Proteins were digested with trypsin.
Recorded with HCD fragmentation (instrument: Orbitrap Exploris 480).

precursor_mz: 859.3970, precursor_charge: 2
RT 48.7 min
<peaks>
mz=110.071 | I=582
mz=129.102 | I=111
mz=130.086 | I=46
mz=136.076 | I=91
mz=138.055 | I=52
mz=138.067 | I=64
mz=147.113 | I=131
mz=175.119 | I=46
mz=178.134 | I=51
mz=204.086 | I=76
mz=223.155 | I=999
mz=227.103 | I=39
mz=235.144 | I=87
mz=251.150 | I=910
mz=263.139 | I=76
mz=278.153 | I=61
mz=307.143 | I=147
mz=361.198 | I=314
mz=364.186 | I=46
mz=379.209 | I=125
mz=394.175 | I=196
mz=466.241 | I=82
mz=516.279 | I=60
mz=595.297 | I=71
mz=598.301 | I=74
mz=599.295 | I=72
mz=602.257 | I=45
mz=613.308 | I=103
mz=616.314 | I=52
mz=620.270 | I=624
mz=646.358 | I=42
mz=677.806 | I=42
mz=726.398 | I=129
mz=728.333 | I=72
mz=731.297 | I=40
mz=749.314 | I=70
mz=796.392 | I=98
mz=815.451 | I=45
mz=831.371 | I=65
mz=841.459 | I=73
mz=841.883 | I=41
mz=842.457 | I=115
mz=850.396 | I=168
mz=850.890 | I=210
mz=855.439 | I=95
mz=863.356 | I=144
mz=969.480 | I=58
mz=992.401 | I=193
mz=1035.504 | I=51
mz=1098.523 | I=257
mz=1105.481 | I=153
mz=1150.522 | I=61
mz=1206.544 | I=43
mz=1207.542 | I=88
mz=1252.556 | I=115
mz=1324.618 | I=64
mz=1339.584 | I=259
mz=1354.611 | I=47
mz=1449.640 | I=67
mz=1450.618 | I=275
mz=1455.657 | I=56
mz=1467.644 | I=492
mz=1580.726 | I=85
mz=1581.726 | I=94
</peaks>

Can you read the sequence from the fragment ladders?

The precursor, m/z 859.3970 with charge state 2+, has neutral mass 1716.779 Da.

y series from the C-terminal end, starting value H2O + H+ (19.018):
y1 147.113: +128.095 = K
y2 307.143: +160.030 = C(+57.02)
y3 394.175: +87.032 = S
y5 620.270: +226.095 = tentatively E + P, order unknown
y6 749.314: +129.044 = E
y7 863.356: +114.042 = N
y8 992.401: +129.045 = E
y9 1105.481: +113.080 = L/I
y10 1252.556: +147.075 = F
y11 1339.584: +87.028 = S
y12 1467.644: +128.060 = Q
y13 1580.726: +113.082 = L/I
Delta mass, final y ion to intact peptide (MH+): 137.06 = H

b ions read from the N-terminal end; the starting point is a proton (1.007):
b2 251.150: +250.143 = tentatively H + L/I, order unknown
b3 379.209: +128.059 = Q
b4 466.241: +87.032 = S
b5 613.308: +147.067 = F
b6 726.398: +113.090 = L/I
b7 855.439: +129.041 = E
b8 969.480: +114.041 = N
b9 1098.523: +129.043 = E
b11 1324.618: +226.095 = tentatively E + P, order unknown
Delta (MH+ - H2O - last b): 375.16 = residues not identified by this step

Combined: HLQSFLENE<226.095>SC[+57.0215]K. These steps give only the mass of each gap. Read L as L or I.

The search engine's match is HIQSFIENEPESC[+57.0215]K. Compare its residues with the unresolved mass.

Gap 226.095 -> PE (226.095)
Whole peptide: calculated 1716.778 Da, measured 1716.779.

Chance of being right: 0.99
Fragment ions: 110.071 H immonium, 129.102 y1-H2O, 130.086 y1-NH3, 147.113 y1, 223.155 a2, 227.103 internal EP, 251.150 b2, 307.143 y2, 361.198 b3-H2O, 379.209 b3, 394.175 y3, 466.241 b4, 595.297 b5-H2O, 602.257 y5-H2O, 613.308 b5, 620.270 y5, 726.398 b6, 731.297 y6-H2O, 749.314 y6, 850.396 parent-H2O²⁺, 850.890 parent-NH3²⁺, 855.439 b7, 863.356 y7, 969.480 b8, 992.401 y8, 1098.523 b9, 1105.481 y9, 1252.556 y10, 1324.618 b11, 1339.584 y11, 1449.640 y12-H2O, 1450.618 y12-NH3, 1467.644 y12, 1580.726 y13, 1581.726 y13 isotope